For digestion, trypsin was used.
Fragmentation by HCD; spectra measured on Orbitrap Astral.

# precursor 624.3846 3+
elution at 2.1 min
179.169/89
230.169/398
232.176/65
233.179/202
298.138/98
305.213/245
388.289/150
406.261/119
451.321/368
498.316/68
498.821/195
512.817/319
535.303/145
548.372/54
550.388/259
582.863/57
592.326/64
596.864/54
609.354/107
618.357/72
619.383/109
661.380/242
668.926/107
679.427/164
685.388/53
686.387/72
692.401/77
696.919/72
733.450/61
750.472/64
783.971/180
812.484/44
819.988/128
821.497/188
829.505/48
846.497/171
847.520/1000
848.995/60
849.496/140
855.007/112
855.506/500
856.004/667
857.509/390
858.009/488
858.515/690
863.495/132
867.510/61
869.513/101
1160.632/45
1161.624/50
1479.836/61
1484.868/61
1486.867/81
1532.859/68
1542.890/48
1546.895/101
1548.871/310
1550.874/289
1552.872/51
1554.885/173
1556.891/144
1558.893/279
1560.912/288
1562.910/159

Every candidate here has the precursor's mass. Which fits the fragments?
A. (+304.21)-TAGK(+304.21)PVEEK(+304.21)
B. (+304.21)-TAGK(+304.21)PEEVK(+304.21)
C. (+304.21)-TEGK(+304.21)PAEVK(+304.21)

The peptide is (+304.21)-TEGK(+304.21)PAEVK(+304.21) (C). The b and y ions that match come to 3 for A, 7 for B and 13 for C.

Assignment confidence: almost certain
Matched peaks: {"451.32": "y_1+", "550.39": "y_2+", "679.43": "y_3+", "750.47": "y_4+", "847.52": "y_5+", "668.93": "y_7++", "733.45": "y_8++", "406.26": "b_1+", "535.30": "b_2+", "592.33": "b_3+", "512.82": "b_4++", "596.86": "b_6++", "661.38": "b_7++", "829.51": "y_5-H2O+", "298.14": "internal PAE", "305.21": "whole tag"}